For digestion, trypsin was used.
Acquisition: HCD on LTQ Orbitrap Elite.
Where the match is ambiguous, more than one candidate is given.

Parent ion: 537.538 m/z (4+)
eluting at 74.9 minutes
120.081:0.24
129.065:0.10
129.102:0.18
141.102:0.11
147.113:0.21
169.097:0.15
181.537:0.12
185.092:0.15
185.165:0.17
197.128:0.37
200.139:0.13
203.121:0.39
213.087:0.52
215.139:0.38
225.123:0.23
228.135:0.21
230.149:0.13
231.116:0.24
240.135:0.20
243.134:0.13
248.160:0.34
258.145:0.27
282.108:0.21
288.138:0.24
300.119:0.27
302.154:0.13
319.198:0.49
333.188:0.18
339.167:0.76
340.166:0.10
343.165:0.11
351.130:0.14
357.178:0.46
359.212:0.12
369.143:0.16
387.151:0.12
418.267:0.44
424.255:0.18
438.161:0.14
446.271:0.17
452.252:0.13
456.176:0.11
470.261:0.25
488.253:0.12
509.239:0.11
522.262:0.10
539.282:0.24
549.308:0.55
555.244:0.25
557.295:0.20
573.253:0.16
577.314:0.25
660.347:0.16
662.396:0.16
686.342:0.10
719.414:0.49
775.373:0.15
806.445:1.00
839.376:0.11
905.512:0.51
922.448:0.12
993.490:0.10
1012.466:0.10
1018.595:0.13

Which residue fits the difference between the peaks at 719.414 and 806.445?
The gap amounts to 87.031; the matching residue is serine (S) at residue mass 87.032.

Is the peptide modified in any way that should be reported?
None.

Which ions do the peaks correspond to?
{"147.113": "y(1) +K", "248.160": "y(2) +T", "319.198": "y(3) +A", "418.267": "y(4) +V", "549.308": "y(5) +M", "662.396": "y(6) +L", "719.414": "y(7) +G", "806.445": "y(8) +S", "905.512": "y(9) +V", "1018.595": "y(10) +I", "243.134": "b(2) +EI", "357.178": "b(3) +N", "470.261": "b(4) +L", "557.295": "b(5) +S", "129.102": "y(1)-H2O", "230.149": "y(2)-H2O", "225.123": "b(2)-H2O", "339.167": "b(3)-H2O", "452.252": "b(4)-H2O", "539.282": "b(5)-H2O", "839.376": "b(8)-NH3", "1012.466": "b(10)-H2O", "215.139": "a(2)", "185.092": "int SP", "200.139": "int IN-CO", "213.087": "int PD", "228.135": "int IN", "240.135": "int SGL-H2O", "258.145": "int SGL", "282.108": "int SPD-H2O", "300.119": "int SPD", "302.154": "int GLM", "387.151": "int SPDS", "573.253": "int PDSSSV"}

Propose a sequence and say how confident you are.
EINLSPDSSSVIVSGLMVATK - 99%
Probably co-isolated: MVGVPAAFDM(ox)MLTGR [z=3] - b(2) 231.116, b(3) 288.138, y(3) 333.188, y(4) 446.271, y(5) 577.314